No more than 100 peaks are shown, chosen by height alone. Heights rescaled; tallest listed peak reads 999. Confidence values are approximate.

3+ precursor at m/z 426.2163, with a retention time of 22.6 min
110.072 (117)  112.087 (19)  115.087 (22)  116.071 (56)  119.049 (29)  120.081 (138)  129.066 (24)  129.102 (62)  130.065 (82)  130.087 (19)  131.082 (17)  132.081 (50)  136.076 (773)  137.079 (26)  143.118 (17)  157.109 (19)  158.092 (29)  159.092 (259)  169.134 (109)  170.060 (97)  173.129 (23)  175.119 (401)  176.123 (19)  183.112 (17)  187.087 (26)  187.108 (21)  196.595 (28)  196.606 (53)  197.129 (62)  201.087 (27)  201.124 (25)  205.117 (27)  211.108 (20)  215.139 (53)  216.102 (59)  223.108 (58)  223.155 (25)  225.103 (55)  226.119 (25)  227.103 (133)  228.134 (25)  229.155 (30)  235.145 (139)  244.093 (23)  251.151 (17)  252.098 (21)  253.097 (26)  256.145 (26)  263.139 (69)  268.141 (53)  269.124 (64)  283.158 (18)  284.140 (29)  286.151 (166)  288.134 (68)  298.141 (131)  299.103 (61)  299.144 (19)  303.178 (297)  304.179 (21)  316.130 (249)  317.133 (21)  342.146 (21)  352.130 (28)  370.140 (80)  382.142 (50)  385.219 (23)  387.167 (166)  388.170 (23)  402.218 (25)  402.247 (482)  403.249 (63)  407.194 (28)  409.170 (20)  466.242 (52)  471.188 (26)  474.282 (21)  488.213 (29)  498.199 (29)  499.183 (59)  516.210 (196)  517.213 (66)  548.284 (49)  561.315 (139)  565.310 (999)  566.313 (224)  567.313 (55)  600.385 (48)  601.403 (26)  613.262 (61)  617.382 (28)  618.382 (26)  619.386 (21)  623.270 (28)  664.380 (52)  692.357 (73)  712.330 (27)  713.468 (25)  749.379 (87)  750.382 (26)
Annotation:
175.119  y(1)
303.178  y(2)
402.247  y(3)
565.310  y(4)
283.158  y(4)++
664.380  y(5)
316.130  b(2)
387.167  b(3)
516.210  b(4)
613.262  b(5)
712.330  b(6)
157.109  y(1)-H2O
158.092  y(1)-NH3
286.151  y(2)-NH3
385.219  y(3)-NH3
548.284  y(4)-NH3
498.199  b(4)-H2O
288.134  a(2)
488.213  a(4)
169.134  internal-PV-CO
197.129  internal-PV
201.087  internal-EA
227.103  internal-EP
228.134  internal-VQ
235.145  internal-VY-CO
263.139  internal-VY
298.141  internal-AEP
112.087  imm R-NH3
136.076  imm Y
159.092  imm W
137.079  imm Y iso1
176.123  y(1) iso1
299.144  internal-AEP iso1
304.179  y(2) iso1
317.133  b(2) iso1
388.170  b(3) iso1
403.249  y(3) iso1
517.213  b(4) iso1
566.313  y(4) iso1
567.313  y(4) iso2
Top hit: WEAEPVYVQR 99%
Mass error: +1.8 ppm
Intensity explained: 69%
Bond coverage: 8 of 9
Protein match: Zinc-alpha-2-glycoprotein (AZGP1, P25311)
Protein positions: 168-177
Protein's organism: Homo sapiens
Precursor neutral mass: 1275.627 Da

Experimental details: Derived from Homo sapiens. The sample: material: sputum. Digestion protease: trypsin. Spectrometer: Q Exactive HF.